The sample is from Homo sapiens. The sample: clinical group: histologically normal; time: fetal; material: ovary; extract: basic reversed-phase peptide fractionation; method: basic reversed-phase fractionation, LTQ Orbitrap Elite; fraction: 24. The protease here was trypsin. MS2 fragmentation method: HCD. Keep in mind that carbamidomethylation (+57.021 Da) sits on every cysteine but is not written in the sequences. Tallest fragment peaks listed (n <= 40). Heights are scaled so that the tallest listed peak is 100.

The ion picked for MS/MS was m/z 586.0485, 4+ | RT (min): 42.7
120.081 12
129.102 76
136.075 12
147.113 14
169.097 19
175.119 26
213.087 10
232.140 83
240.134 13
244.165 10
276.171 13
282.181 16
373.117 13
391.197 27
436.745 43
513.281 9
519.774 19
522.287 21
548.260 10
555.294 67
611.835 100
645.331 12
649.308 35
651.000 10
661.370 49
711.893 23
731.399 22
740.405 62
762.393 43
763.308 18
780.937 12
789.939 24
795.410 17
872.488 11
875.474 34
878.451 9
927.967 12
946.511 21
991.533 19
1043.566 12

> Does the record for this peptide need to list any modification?
Yes, the peptide is modified: deamidation on N5.

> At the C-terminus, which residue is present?
That is arginine (R).

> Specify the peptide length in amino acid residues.
A total of 21 residues.

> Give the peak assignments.
y(1) at 175.119 | y(2) at 232.140 | y(7) at 795.410 | y(9)++ at 519.774 | y(10)++ at 555.294 | y(11)++ at 611.835 | y(12)++ at 661.370 | y(13)++ at 711.893 | y(14)++ at 740.405 | y(15)++ at 789.939 | y(18)+++ at 651.000 | b(2) at 276.171 | b(3) at 391.197 | b(6) at 763.308 | y(14)-H2O++ at 731.399 | y(15)-H2O++ at 780.937 | internal DP at 213.087 | internal PN(deam)C at 373.117 | F immonium at 120.081

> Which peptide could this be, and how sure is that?
FKDPN(deam)CVGTVLASRPHTLDGR
Confidence: firm

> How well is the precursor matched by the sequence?
A theoretical m/z of 586.0484 puts the error at +0.2 ppm.

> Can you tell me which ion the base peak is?
m/z 611.835 is labelled y(11)++, which refers to the last 11 residues (LASRPHTLDGR), charge 2+.

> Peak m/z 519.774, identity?
The ion y(9)++ gives the peak at m/z 519.774; it corresponds to the last 9 residues (SRPHTLDGR), charge 2+.